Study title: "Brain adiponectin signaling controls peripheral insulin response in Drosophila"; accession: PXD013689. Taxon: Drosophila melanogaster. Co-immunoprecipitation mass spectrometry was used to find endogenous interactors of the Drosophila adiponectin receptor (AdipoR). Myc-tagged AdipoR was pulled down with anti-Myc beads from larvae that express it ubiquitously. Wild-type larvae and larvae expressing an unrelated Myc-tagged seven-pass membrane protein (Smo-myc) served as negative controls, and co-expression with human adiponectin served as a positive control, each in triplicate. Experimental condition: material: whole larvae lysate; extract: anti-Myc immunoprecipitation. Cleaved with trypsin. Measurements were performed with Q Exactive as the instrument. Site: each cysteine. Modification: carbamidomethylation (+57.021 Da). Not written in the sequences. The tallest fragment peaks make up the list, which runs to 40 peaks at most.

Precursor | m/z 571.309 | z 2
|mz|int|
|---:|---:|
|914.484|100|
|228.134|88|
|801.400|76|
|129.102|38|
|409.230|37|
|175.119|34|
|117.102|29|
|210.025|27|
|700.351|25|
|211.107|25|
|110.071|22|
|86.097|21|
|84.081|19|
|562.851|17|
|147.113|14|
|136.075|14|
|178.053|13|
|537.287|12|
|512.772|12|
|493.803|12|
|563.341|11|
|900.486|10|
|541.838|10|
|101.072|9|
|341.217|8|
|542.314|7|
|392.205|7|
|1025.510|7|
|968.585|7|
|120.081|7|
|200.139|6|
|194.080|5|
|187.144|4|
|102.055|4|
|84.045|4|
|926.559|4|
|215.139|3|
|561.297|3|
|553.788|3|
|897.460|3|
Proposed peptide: VQITYQPHR
Reliability: 99%
PTMs: none
Molecular formula: C51H80N16O14
Share of listed intensity explained: 68%
Cleavages seen: 6 of 8
Precursor neutral mass: 1140.603 Da
Residues the ladder does not order: V1-Q2, P7-H8
Ions assigned: 84.045 is Imm-Q-NH3, 86.097 is Imm-L/I, 101.072 is Imm-Q, 110.071 is Imm-H, 136.075 is Imm-Y, 175.119 is y1, 187.144 is IT-CO internal, 200.139 is a2, 211.107 is b2-NH3, 215.139 is IT internal, 228.134 is b2, 341.217 is b3, 392.205 is y3-NH3, 409.230 is y3, 512.772 is y8-H2O^2+, 537.287 is y4, 700.351 is y5, 801.400 is y6, 897.460 is y7-NH3, 914.484 is y7, 1025.510 is y8-NH3